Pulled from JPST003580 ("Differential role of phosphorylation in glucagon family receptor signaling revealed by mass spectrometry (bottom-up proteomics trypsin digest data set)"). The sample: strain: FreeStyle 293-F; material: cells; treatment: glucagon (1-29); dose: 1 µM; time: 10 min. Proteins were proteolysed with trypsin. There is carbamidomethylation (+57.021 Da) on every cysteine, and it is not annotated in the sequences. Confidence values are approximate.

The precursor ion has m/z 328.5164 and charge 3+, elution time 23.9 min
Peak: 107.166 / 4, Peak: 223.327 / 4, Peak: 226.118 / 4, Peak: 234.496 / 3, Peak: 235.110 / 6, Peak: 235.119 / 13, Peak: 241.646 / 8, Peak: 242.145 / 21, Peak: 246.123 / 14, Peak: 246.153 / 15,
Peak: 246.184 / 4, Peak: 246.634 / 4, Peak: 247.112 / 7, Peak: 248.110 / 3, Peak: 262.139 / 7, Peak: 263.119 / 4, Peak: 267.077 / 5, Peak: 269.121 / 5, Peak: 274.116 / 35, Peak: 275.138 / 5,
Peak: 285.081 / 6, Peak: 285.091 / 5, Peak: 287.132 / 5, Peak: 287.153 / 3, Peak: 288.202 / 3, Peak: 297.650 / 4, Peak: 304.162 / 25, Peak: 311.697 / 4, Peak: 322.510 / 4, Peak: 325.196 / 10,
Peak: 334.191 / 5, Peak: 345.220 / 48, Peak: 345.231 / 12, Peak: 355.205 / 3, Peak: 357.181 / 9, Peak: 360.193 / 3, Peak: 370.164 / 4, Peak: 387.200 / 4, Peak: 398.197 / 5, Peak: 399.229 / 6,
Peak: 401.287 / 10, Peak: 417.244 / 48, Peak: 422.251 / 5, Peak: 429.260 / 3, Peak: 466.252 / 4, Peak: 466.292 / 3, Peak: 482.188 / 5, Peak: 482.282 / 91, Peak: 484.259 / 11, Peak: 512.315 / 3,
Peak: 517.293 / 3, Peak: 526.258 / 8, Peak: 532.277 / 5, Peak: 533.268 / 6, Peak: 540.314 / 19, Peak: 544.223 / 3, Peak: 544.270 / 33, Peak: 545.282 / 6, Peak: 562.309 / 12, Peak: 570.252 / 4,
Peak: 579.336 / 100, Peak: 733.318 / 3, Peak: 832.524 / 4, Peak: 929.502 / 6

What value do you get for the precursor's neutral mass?
Evaluating 3 × (m/z − 1.00728) gives 982.527 Da.

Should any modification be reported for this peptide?
No.

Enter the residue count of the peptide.
It has 8 residues.

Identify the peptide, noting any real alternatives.
QYLPHVAR
Confidence: fairly confident

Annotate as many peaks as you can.
* 235.119 = PH internal
* 241.646 = y4++
* 246.153 = y2
* 274.116 = b2-H2O
* 322.510 = p-H2O+++
* 345.220 = y3
* 387.200 = b3-H2O
* 482.282 = y4
* 484.259 = b4-H2O
* 562.309 = y5-NH3
* 579.336 = y5

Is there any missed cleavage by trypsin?
None present.

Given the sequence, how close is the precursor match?
Calculated m/z 328.5189 implies an error of -7.6 ppm.